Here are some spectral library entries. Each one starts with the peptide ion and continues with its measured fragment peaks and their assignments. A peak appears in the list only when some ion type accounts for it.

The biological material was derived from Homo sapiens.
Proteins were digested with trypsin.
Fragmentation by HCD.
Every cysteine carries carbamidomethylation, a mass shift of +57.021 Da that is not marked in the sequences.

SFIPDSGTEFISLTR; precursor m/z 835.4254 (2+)
120.081: 0.09 <F immonium>
173.129: 0.02 <int IS-CO>
175.119: 0.13 <y1>
183.149: 0.03 <int IP-CO>
185.092: 0.09 <int PD-CO>
201.123: 0.02 <int IS>
207.113: 0.50 <a2>
211.144: 0.03 <int IP>
213.087: 0.19 <int PD>
235.108: 0.73 <b2>
276.167: 0.04 <y2>
300.119: 0.10 <int PDS>
348.192: 0.05 <b3>
357.141: 0.03 <int PDSG>
389.251: 0.03 <y3>
433.245: 0.05 <y7^2+>
458.188: 0.02 <int PDSGT>
476.283: 0.18 <y4>
587.229: 0.04 <int PDSGTE>
589.367: 0.10 <y5>
652.828: 0.17 <y12-H2O^2+>
661.833: 0.58 <y12^2+>
718.375: 0.07 <y13^2+>
736.436: 0.17 <y6>
865.479: 0.12 <y7>
966.525: 0.08 <y8>
1023.547: 0.14 <y9>
1092.565: 0.03 <y10-H2O>
1110.580: 0.33 <y10>
1207.596: 0.02 <y11-H2O>
1225.608: 0.21 <y11>
1304.647: 0.04 <y12-H2O>
1322.660: 1.00 <y12>
1435.737: 0.02 <y13>
Conf.: 99%